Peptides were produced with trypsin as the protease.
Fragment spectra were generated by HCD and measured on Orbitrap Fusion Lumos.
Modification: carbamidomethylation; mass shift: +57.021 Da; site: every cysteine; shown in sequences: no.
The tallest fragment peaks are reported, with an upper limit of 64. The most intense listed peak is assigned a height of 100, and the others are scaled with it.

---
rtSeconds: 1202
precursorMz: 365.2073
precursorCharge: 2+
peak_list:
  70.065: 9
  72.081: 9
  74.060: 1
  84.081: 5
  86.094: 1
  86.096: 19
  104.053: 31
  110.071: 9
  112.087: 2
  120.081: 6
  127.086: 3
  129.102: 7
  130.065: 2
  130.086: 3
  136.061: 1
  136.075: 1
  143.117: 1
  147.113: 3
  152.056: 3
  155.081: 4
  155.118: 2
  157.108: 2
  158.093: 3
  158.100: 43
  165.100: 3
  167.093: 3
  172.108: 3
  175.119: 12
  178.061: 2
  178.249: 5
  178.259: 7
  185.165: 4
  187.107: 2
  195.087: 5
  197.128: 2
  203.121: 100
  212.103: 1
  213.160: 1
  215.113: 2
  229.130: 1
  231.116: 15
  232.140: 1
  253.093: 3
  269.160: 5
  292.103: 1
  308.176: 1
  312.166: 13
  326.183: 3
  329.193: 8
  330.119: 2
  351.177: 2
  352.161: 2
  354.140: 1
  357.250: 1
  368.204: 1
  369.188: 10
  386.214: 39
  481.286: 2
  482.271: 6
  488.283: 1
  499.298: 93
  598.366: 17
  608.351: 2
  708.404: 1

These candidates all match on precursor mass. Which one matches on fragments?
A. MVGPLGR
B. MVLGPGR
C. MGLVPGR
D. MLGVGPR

Answer: B
Match counts for b and y ions: 5 for A, 7 for B, 4 for C and 3 for D.

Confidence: 99%
Fragment matches: 70.065 immonium P | 72.081 immonium V | 86.096 immonium L/I | 104.053 immonium M | 112.087 immonium R-NH3 | 127.086 internal GP-CO | 155.081 internal GP | 157.108 y1-H2O | 158.093 y1-NH3 | 175.119 y1 | 185.165 internal VL-CO | 203.121 a2 | 212.103 internal GPG | 213.160 internal VL | 215.113 y2-NH3 | 231.116 b2 | 232.140 y2 | 312.166 y3-NH3 | 329.193 y3 | 368.204 y4-H2O | 369.188 y4-NH3 | 386.214 y4 | 482.271 y5-NH3 | 499.298 y5 | 598.366 y6